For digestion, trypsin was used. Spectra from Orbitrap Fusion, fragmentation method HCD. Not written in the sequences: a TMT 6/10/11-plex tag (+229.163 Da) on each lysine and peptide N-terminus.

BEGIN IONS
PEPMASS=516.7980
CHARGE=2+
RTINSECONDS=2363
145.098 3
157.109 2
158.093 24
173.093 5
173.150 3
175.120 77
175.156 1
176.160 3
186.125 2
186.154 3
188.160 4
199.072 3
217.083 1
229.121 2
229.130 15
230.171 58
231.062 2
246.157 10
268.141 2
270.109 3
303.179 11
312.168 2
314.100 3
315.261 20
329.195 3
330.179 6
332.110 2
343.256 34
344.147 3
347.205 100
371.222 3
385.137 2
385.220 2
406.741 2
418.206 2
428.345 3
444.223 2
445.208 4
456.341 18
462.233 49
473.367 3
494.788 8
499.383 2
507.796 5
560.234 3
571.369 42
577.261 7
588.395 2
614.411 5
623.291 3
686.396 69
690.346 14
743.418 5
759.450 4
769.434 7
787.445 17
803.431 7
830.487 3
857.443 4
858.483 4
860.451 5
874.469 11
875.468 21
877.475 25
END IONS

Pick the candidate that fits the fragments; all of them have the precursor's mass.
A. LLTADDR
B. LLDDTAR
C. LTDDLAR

B. Per candidate, the matched b and y ions number 6 for A, 12 for B and 6 for C.

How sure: firm, 99%
Fragment assignments:
347.205	y3
175.120	y1
686.396	b4
230.171	whole tag
462.233	y4
571.369	b3
343.256	b1
158.093	y1-NH3
315.261	a1
456.341	b2
787.445	b5
229.130	y2-NH3
690.346	y6
246.157	y2
577.261	y5
769.434	b5-H2O
330.179	y3-NH3
507.796	parent-H2O^2
173.093	int TA
858.483	b6
759.450	a5
445.208	y4-NH3
145.098	int TA-CO
830.487	a6
344.147	int LDD
329.195	y3-H2O
199.072	int DT-H2O
314.100	int DDT-H2O
560.234	y5-NH3
428.345	a2
444.223	y4-H2O
157.109	y1-H2O
332.110	int DDT
231.062	int DD
229.121	int LD
217.083	int DT